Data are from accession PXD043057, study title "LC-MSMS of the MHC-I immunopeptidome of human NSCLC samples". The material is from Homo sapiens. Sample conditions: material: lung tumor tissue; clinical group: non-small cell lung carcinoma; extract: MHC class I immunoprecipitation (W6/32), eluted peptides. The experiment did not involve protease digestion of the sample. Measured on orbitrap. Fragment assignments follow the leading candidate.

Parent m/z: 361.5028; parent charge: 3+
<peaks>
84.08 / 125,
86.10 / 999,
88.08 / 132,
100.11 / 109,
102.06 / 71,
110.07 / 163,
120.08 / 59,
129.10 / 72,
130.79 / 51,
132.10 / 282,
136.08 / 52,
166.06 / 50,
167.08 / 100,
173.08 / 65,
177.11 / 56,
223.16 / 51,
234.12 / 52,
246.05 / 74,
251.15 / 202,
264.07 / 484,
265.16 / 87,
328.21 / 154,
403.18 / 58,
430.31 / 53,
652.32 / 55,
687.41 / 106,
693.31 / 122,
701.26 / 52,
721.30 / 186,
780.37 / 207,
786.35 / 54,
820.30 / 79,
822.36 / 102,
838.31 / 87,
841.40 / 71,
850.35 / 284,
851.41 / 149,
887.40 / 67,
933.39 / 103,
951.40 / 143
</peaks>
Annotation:
132.10,y1 +L
251.15,b2 +LH
721.30,b6
850.35,b7 +E
951.40,b8 +T
786.35,b7-64
887.40,b8-64
933.39,b8-18
223.16,a2
693.31,a6
822.36,a7
86.10,immonium L/I
102.06,immonium E
110.07,immonium H
Proposed sequence: LHDAM[+15.9949]HETL (99%)
Calculated monoisotopic mass: 1081.4862 Da; Mass error: +0.3 ppm; Bonds covered: 4 of 8; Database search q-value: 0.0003; Precursor neutral mass: 1081.487 Da; Stretches of unproven order: L1-H2, D3-H6